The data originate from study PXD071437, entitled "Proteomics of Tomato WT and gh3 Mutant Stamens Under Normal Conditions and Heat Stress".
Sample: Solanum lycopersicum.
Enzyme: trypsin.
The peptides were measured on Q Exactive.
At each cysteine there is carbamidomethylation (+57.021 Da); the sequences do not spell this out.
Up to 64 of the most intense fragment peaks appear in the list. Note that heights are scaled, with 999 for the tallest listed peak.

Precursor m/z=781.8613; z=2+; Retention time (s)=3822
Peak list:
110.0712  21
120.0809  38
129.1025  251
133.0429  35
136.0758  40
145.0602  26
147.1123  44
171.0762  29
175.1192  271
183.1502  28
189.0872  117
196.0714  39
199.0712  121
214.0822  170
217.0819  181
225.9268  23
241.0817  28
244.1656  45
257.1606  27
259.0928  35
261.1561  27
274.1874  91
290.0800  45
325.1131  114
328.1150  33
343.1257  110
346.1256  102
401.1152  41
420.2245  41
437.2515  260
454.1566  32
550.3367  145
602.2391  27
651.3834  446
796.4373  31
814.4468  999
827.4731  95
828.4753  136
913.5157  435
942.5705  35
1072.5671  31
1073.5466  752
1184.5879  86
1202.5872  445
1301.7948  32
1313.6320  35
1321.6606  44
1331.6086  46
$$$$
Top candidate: GSSEECVYTLYVR (near certain, 99%)
PTMs: only the fixed ones; Error: -0.1 ppm; Intensity explained: 81%; Bond coverage: 10 of 12; Source protein: PLAT domain-containing protein (LOC101263984, A0A3Q7FNP2); Protein's organism: Solanum lycopersicum; Measured neutral mass: 1561.708 Da
Interpreted peaks:
133.0429: imm. C(cam)
136.0758: imm. Y
145.0602: b2
175.1192: y1
189.0872: int(SE-CO)
199.0712: int(SE-H2O)
214.0822: b3-H2O
217.0819: int(SE)
241.0817: int(EE-H2O)
257.1606: y2-NH3
259.0928: int(EE)
274.1874: y2
290.0800: int(EC)
328.1150: int(SEE-H2O)
343.1257: b4-H2O
346.1256: int(SEE)
420.2245: y3-NH3
437.2515: y3
550.3367: y4
651.3834: y5
796.4373: y6-H2O
814.4468: y6
913.5157: y7
1073.5466: y8
1184.5879: y9-H2O
1202.5872: y9
1313.6320: y10-H2O